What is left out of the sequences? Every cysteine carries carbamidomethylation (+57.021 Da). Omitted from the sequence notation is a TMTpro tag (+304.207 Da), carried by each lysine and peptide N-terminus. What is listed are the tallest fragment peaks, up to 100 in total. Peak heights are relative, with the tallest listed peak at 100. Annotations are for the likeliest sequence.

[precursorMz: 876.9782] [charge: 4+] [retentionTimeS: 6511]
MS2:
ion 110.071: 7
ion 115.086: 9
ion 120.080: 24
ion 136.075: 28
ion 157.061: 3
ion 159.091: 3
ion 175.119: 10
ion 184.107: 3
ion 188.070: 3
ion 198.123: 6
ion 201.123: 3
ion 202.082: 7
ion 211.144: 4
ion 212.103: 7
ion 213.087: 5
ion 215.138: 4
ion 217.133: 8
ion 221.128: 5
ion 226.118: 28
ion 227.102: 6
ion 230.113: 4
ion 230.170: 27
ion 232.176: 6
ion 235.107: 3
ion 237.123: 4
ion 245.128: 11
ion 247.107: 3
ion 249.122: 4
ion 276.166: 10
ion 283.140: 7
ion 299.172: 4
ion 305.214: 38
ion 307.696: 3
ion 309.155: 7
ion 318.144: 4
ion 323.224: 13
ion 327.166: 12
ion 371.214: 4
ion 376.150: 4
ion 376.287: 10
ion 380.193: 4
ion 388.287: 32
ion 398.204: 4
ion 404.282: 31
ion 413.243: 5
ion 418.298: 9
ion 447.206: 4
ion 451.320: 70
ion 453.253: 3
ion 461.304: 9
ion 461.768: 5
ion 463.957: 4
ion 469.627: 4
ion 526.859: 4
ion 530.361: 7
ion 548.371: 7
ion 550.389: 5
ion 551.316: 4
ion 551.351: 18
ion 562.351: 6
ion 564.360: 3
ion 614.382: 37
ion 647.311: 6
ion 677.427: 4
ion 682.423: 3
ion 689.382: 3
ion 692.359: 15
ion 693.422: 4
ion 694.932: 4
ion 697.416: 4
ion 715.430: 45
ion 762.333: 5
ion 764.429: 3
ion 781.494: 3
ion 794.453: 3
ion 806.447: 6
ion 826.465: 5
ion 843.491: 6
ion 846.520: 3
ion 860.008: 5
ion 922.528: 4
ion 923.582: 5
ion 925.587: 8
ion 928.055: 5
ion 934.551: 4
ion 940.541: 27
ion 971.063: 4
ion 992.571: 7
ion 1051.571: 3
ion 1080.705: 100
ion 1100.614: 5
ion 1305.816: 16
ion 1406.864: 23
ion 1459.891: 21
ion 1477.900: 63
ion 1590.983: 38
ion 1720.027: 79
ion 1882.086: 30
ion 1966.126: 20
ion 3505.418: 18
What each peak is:
m/z 451.32: y_1
m/z 614.38: y_2
m/z 307.70: y_2²⁺
m/z 715.43: y_3
m/z 843.49: y_4
m/z 940.54: y_5
m/z 404.28: b_1
m/z 551.35: b_2
m/z 1080.71: b_4
m/z 1305.82: b_6
m/z 1406.86: b_7
m/z 1477.90: b_8
m/z 1590.98: b_9
m/z 1720.03: b_10
m/z 992.57: b_12²⁺
m/z 697.42: y_3-H2O
m/z 826.47: y_4-NH3
m/z 413.24: y_4-H2O²⁺
m/z 922.53: y_5-H2O
m/z 461.77: y_5-H2O²⁺
m/z 1051.57: y_6-H2O
m/z 694.93: b_7-H2O²⁺
m/z 1459.89: b_8-H2O
m/z 1966.13: b_12-H2O
m/z 1100.61: b_14-H2O²⁺
m/z 376.29: a_1
m/z 198.12: int PQ-CO
m/z 212.10: int QT-H2O
m/z 217.13: int FP-CO
m/z 221.13: int TF-CO
m/z 226.12: int PQ
m/z 227.10: int EP
m/z 230.11: int QT
m/z 235.11: int FS
m/z 245.13: int FP
m/z 249.12: int TF
m/z 309.16: int PQT-H2O
m/z 327.17: int PQT
m/z 398.20: int PQTA
m/z 530.36: int PK
m/z 677.43: int FPK
m/z 120.08: F immonium
m/z 136.08: Y immonium
m/z 305.21: tag ion
Rank 1: VFPKPQTALEYTFSMSEPQTYK, 99%
Molecular formula: C144[13C]21H253N29[15N]6O45S | Theoretical neutral mass: 3503.8832 Da | Protein: Sodium/potassium-transporting ATPase subunit beta-3 (Atp1b3, P97370) | Residues: 83-104 | Species: Mus musculus | Peptide ends: one end was not made by the enzyme | Stretches of unproven order: P3-K4, P5-Q6, Y11-T12, F13-E17

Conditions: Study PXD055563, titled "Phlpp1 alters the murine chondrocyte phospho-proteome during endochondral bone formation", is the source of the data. The sample was obtained from Mus musculus. Sample conditions: material: chondrocytes; extract: total protein (unenriched); fraction: 08. Proteolysis: trypsin. The instrument used was Orbitrap Fusion Lumos.